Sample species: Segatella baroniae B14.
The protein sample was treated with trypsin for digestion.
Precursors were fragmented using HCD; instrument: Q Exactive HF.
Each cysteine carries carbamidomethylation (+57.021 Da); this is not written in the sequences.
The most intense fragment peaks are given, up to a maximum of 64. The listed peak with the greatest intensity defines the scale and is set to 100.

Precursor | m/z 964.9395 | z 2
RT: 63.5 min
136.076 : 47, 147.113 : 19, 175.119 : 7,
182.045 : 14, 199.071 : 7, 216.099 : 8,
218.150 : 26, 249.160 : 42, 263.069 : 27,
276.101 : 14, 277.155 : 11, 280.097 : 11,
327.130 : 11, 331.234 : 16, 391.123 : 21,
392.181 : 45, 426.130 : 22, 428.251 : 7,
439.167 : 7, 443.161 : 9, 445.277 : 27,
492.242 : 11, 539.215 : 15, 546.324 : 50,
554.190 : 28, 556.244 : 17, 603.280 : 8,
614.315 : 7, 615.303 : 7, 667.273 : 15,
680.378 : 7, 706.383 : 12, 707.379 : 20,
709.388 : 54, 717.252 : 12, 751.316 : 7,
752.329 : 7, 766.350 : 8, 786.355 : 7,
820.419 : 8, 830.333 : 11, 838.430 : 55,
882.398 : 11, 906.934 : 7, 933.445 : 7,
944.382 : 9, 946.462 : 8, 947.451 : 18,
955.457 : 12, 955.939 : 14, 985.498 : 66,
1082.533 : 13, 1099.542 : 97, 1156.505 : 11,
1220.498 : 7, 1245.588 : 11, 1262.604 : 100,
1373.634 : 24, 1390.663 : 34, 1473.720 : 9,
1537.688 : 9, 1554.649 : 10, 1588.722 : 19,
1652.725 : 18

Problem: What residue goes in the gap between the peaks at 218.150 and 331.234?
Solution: The step is 113.084; leucine or isoleucine (L/I) has residue mass 113.084 and matches it.

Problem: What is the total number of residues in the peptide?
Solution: Residue count: 15.

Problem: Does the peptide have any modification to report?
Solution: Yes. The peptide carries the following: oxidation on M4.

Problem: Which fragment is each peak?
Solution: {"y(1)": 147.113, "y(2)": 218.150, "y(3)": 331.234, "y(4)": 445.277, "y(5)": 546.324, "y(6)": 709.388, "y(7)": 838.430, "y(8)": 985.498, "y(9)": 1099.542, "y(10)": 1262.604, "y(11)": 1390.663, "y(12)": 1537.688, "y(13)": 1652.725, "b(2)": 277.155, "b(3)": 392.181, "b(4)": 539.215, "b(5)": 667.273, "b(6)": 830.333, "b(7)": 944.382, "b(9)": 1220.498, "y(4)-NH3": 428.251, "y(7)-H2O": 820.419, "y(10)-NH3": 1245.588, "y(11)-NH3": 1373.634, "y(13)-CH4SO": 1588.722, "b(5)-CH4SO": 603.280, "a(2)": 249.160, "precursor-H2O^2": 955.939, "internal-TN": 216.099, "internal-DM[+15.9949]": 263.069, "internal-M[+15.9949]Q": 276.101, "internal-YDM[+15.9949]": 426.130, "internal-M[+15.9949]QY": 439.167, "internal-YTNL": 492.242, "internal-YDM[+15.9949]Q": 554.190, "imm(Y)": 136.076}

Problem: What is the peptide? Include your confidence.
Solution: IYDM[+15.9949]QYNFEYTNLAK (confidence 0.99)